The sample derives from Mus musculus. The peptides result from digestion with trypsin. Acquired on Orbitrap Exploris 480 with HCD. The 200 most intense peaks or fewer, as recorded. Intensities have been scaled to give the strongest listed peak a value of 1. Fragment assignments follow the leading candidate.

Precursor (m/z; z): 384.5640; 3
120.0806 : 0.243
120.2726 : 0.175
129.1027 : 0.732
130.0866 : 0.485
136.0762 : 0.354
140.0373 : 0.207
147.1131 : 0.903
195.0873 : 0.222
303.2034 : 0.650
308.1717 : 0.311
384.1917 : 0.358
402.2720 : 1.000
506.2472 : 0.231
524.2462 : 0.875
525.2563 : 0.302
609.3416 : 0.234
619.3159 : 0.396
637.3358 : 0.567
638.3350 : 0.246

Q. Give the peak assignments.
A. 129.1027 (y1-H2O), 130.0866 (y1-NH3), 147.1131 (y1), 195.0873 (internal-GH), 303.2034 (y3), 308.1717 (b3), 402.2720 (y4), 524.2462 (b5), 619.3159 (b6-H2O), 637.3358 (b6), 638.3350 (b6 isotope)

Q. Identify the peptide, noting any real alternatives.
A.
1. LGHTDILVGVK (prob. 99%)

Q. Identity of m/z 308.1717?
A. The signal at m/z 308.1717 is annotated b3: the first 3 residues (LGH), charge 1+.